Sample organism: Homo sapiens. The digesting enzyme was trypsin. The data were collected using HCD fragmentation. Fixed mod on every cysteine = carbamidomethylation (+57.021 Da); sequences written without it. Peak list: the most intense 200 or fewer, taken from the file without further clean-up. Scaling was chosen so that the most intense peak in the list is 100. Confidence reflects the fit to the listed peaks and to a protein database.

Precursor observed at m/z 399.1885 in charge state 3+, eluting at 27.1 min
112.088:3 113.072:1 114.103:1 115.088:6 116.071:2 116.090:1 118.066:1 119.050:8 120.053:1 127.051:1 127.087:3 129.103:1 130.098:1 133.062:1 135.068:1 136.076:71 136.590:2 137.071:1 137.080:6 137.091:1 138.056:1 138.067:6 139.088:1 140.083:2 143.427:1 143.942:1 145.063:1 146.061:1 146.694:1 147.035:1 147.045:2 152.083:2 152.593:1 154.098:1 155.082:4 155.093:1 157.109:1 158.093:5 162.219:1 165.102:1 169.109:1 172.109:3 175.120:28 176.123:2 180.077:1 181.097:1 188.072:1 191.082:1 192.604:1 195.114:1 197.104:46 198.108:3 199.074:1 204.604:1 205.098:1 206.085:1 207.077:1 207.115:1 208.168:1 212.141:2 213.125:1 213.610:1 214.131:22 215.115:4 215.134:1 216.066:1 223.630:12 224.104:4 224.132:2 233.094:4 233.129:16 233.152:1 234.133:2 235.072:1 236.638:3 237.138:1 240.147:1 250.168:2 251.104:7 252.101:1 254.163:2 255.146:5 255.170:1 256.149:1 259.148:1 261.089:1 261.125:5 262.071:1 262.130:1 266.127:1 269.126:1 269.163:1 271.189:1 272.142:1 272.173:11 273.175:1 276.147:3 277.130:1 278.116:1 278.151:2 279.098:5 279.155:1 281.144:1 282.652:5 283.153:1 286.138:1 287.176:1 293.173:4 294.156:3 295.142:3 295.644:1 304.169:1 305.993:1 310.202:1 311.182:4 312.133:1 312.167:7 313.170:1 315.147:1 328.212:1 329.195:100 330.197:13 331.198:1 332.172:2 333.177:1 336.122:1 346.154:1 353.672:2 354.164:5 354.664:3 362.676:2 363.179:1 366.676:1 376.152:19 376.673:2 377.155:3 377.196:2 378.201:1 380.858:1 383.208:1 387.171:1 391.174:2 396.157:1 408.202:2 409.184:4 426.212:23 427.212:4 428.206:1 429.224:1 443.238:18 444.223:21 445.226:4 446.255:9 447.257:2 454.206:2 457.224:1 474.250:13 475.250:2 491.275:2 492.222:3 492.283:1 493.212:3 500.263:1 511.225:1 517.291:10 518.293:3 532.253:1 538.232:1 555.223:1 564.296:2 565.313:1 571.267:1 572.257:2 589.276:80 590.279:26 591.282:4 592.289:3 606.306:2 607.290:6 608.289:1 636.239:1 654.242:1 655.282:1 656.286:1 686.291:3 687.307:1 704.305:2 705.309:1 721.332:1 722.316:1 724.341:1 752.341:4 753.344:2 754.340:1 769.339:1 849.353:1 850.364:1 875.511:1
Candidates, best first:
1. GRPYDYN(+0.98)GPR - 99%
Mods: deamidation on N7
Chemical formula: C52H74N16O17
Intensity explained: 75%
Bonds covered: 8 of 9
Taxon: Homo sapiens
Order taken from the database: G1-R2
Explained peaks: 112.088: imm. R-NH3, 127.087: internal GP-CO, 136.076: imm. Y, 136.590: y2²⁺, 137.080: imm. Y+i, 137.091: y2²⁺+i, 155.082: internal GP, 157.109: y1-H2O, 158.093: y1-NH3, 165.102: y3²⁺, 175.120: y1, 176.123: y1+i, 197.104: b2-NH3, 198.108: b2-NH3+i, 214.131: b2, 215.134: b2+i, 233.129: internal PY-CO, 234.133: internal PY-CO+i, 251.104: internal YD-CO, 254.163: y2-H2O, 255.146: y2-NH3, 256.149: y2-NH3+i, 261.125: internal PY, 262.130: internal PY+i, 272.173: y2, 273.175: y2+i, 279.098: internal YD, 286.138: b5-H2O²⁺, 293.173: b3-H2O, 294.156: b3-NH3, 295.142: b5²⁺, 295.644: b5²⁺+i, 311.182: b3, 312.167: y3-NH3, 313.170: y3-NH3+i, 329.195: y3, 330.197: y3+i, 331.198: y3+2i, 336.122: internal YN(+0.98)G, 376.152: internal PYD, 376.673: b6²⁺, 377.155: internal PYD+i, 426.212: y4-H2O, 427.212: y4-H2O+i, 444.223: y4, 445.226: y4+i, 446.255: a4, 447.257: a4+i, 457.224: b4-NH3, 474.250: b4, 475.250: b4+i, 511.225: b9²⁺, 532.253: internal RPYD, 571.267: b5-H2O, 589.276: b5, 590.279: b5+i, 591.282: b5+2i, 607.290: y5, 608.289: y5+i, 654.242: internal PYDYN(+0.98), 704.305: y6-H2O, 705.309: y6-H2O+i, 722.316: y6, 724.341: a6, 752.341: b6, 753.344: b6+i, 849.353: b7-H2O, 850.364: b7-H2O+i